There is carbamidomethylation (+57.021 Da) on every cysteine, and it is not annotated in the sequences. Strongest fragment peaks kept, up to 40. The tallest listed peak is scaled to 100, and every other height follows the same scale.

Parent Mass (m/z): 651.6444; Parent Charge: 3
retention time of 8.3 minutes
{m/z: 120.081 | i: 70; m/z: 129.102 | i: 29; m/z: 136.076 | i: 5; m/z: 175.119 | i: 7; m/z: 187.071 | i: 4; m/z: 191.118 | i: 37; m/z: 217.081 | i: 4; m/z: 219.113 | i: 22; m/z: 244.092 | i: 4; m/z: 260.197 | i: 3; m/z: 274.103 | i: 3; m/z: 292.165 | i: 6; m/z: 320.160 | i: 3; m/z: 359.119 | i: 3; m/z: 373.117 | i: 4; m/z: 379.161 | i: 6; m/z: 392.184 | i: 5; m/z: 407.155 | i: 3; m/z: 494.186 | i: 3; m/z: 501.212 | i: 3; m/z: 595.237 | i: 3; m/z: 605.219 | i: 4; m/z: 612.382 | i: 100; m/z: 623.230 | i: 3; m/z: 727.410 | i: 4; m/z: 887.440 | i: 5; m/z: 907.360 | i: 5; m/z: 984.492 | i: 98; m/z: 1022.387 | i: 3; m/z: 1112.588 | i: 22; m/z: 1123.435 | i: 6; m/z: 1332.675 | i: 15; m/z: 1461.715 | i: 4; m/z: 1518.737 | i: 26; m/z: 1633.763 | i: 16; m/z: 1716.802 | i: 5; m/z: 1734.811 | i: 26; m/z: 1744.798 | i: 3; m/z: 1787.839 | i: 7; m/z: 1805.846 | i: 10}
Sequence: FATDGEGYKPCDPQVIR
Confidence: almost certain, 99%
Mods: only the fixed ones; Elemental formula: C85H129N23O28S; Calculated mass: 1951.9098 Da; Error: +0.8 ppm; Bonds covered: 12 of 16; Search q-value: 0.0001; Residues the ladder does not order: G7-Y8, P13-I16
Labelled peaks:
{m/z: 120.081 | i: 70 | label: imm(F); m/z: 129.102 | i: 29 | label: none; m/z: 136.076 | i: 5 | label: imm(Y); m/z: 175.119 | i: 7 | label: y1; m/z: 187.071 | i: 4 | label: GE internal; m/z: 191.118 | i: 37 | label: a2; m/z: 217.081 | i: 4 | label: TD internal; m/z: 219.113 | i: 22 | label: b2; m/z: 244.092 | i: 4 | label: GEG internal; m/z: 260.197 | i: 3 | label: none; m/z: 274.103 | i: 3 | label: TDG internal; m/z: 292.165 | i: 6 | label: a3; m/z: 320.160 | i: 3 | label: b3; m/z: 359.119 | i: 3 | label: DGEG internal; m/z: 373.117 | i: 4 | label: PCD internal; m/z: 379.161 | i: 6 | label: none; m/z: 392.184 | i: 5 | label: none; m/z: 407.155 | i: 3 | label: GEGY internal; m/z: 494.186 | i: 3 | label: none; m/z: 501.212 | i: 3 | label: KPCD internal; m/z: 595.237 | i: 3 | label: none; m/z: 605.219 | i: 4 | label: none; m/z: 612.382 | i: 100 | label: y5; m/z: 623.230 | i: 3 | label: none; m/z: 727.410 | i: 4 | label: y6; m/z: 887.440 | i: 5 | label: y7; m/z: 907.360 | i: 5 | label: none; m/z: 984.492 | i: 98 | label: y8; m/z: 1022.387 | i: 3 | label: none; m/z: 1112.588 | i: 22 | label: y9; m/z: 1123.435 | i: 6 | label: none; m/z: 1332.675 | i: 15 | label: y11; m/z: 1461.715 | i: 4 | label: y12; m/z: 1518.737 | i: 26 | label: y13; m/z: 1633.763 | i: 16 | label: y14; m/z: 1716.802 | i: 5 | label: y15-H2O; m/z: 1734.811 | i: 26 | label: y15; m/z: 1744.798 | i: 3 | label: none; m/z: 1787.839 | i: 7 | label: y16-H2O; m/z: 1805.846 | i: 10 | label: y16}

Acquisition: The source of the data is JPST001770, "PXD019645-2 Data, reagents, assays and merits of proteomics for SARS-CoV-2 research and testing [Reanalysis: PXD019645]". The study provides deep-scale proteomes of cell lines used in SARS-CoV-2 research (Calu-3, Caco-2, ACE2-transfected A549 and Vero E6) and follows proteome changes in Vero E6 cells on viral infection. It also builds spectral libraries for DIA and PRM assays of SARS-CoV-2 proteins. Digestion enzyme: trypsin. The peptides were measured on Orbitrap Fusion Lumos.